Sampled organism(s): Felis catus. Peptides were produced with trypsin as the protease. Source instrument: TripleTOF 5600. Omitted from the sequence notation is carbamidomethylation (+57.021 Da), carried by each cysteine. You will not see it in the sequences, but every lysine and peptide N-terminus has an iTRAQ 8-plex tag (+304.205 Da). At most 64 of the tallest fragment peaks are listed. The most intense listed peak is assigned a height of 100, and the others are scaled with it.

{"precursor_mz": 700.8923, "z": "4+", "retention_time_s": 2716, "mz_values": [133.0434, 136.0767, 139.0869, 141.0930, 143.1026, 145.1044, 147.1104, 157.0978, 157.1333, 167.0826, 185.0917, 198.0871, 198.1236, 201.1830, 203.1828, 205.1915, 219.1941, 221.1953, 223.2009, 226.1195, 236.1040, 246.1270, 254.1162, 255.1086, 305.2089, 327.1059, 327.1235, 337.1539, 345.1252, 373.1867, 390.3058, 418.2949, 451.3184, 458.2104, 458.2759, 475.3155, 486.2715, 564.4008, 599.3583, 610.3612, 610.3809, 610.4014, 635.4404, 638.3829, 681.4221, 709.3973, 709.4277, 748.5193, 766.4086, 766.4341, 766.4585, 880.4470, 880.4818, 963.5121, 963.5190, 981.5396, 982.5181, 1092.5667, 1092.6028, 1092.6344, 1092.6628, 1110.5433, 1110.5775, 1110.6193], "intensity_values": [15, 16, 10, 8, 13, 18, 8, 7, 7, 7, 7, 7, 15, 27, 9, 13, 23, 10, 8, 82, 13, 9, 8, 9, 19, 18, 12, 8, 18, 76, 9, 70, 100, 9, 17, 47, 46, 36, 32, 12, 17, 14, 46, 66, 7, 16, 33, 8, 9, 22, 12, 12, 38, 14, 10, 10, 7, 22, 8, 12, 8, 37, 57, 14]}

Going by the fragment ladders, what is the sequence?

The precursor ion (m/z 700.8923, charge 4+) has a neutral mass of 2799.540 Da.

y series from the C-terminal end, starting value H2O + H+ (19.018):
y1 451.3184: +432.3006 = K(+304.21)
y2 564.4008: +113.0824 = L/I
y3 635.4404: +71.0396 = A
y4 748.5193: +113.0789 = L/I
y? 1092.6344: +344.1151 = a stretch of undetermined residues
From the last y ion to the intact peptide (MH+): 1707.91 = a stretch of undetermined residues

b series (read from the N-terminus; start 1.007, a proton):
b1 418.2949: +417.2876 = L/I with the terminal +304.21
b2 475.3155: +57.0206 = G
b3 638.3829: +163.0674 = Y
b4 709.4277: +71.0448 = A
b5 766.4341: +57.0064 = G
b6 880.4818: +114.0477 = N
b7 981.5396: +101.0578 = T
b8 1110.5775: +129.0379 = E

Across the two ladders, b 1110.5775 to the complement of y 1092.6344: 598.34 = a stretch of undetermined residues

These singly charged ions give only part of the sequence: LGYAGNTE(598.34 Da)(344.1151 Da)LALK. Read L as L or I.

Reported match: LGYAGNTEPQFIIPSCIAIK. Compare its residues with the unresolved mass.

PQFII weighs 598.348, for the gap of 598.34.
PSC(cam) weighs 344.115, for the gap of 344.1151.
The whole peptide comes to 2799.545 Da, against 2799.540 measured.

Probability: 0.99
What each peak is:
133.0434	Imm-C(cam)
136.0767	Imm-Y
157.0978	int. PS-CO
167.0826	int. PS-H2O
185.0917	int. PS
198.1236	int. PQ-CO
226.1195	int. PQ
345.1252	int. PSC
373.1867	int. PQF
390.3058	a1
418.2949	b1
451.3184	y1
475.3155	b2
486.2715	int. PQFI
564.4008	y2
599.3583	int. PQFII
610.3809	a3
635.4404	y3
638.3829	b3
681.4221	a4
709.4277	b4
748.5193	y4
766.4341	b5
880.4818	b6
963.5190	b7-H2O
981.5396	b7
1092.5667	b8-H2O
1092.6344	y7
1110.5775	b8